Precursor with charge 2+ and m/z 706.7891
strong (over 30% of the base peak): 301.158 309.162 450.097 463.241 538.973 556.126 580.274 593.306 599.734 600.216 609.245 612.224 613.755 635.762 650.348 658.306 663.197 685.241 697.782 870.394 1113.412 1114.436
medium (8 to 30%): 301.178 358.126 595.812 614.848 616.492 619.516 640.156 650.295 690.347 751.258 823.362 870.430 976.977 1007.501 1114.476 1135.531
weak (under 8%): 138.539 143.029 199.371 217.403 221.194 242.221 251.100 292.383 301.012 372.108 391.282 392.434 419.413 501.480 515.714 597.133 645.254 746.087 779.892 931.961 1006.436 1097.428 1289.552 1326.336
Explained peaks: 870.394 y(7); 1113.412 y(8); 613.755 y(9)++; 600.216 b(5); 697.782 parent-H2O++
Best candidate: GELY[+79.9663]GYAC[+57.0215]MIR
Confidence in the match: fairly confident, 90%
Modifications: phosphorylation on Y4 and carbamidomethylation on C8
Molecular formula: C58H90N15O20PS2
Theoretical neutral mass: 1411.5666 Da
Mass error: -2.1 ppm
Intensity explained: 25%
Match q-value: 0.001
Observed mass: 1411.564 Da
Residues the ladder does not order: G1-E2, Y6-R11

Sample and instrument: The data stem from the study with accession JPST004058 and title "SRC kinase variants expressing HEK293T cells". The biological material was derived from Homo sapiens. Proteolysis was carried out with trypsin.